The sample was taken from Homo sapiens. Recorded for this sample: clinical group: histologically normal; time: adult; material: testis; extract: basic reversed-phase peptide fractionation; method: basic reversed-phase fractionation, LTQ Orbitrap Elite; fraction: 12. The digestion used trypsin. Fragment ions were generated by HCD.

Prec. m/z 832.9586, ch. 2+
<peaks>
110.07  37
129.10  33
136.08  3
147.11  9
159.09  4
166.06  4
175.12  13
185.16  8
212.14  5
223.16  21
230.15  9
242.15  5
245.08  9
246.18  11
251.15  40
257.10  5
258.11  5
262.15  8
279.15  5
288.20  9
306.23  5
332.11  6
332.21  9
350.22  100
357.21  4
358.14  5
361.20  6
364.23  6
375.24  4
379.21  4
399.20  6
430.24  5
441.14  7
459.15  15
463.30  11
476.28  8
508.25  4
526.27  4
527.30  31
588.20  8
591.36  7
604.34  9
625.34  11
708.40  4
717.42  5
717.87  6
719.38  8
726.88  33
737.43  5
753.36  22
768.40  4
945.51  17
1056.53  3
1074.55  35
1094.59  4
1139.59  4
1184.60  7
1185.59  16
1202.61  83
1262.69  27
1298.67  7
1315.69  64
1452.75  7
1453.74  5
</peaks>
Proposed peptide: VLHLQENNIQTISR
Confidence: 99%
Competing matches: nothing close
Chemical formula: C71H121N23O23 | Calculated mass: 1663.9006 Da | Precursor mass error: +1.2 ppm | Intensity explained: 66% | Bonds covered: 11 of 13 | Protein: Leucine-rich repeat transmembrane protein FLRT2 (FLRT2, O43155) | Organism: Homo sapiens | Measured neutral mass: 1663.903 Da | Order taken from the database: V1-L2
Interpreted peaks: 110.07 [H immonium] | 175.12 [y1] | 185.16 [a2] | 223.16 [int(LH-CO)] | 242.15 [int(LQ)] | 251.15 [int(LH)] | 258.11 [int(QE)] | 262.15 [y2] | 332.21 [b3-H2O] | 350.22 [b3] | 364.23 [int(LHL)] | 375.24 [y3] | 379.21 [int(HLQ)] | 463.30 [b4] | 476.28 [y4] | 508.25 [int(HLQE)] | 591.36 [b5] | 604.34 [y5] | 717.42 [y6] | 717.87 [y12-H2O++] | 726.88 [y12++] | 945.51 [y8] | 1056.53 [y9-H2O] | 1074.55 [y9] | 1184.60 [y10-H2O] | 1185.59 [y10-NH3] | 1202.61 [y10] | 1298.67 [y11-NH3] | 1315.69 [y11] | 1452.75 [y12]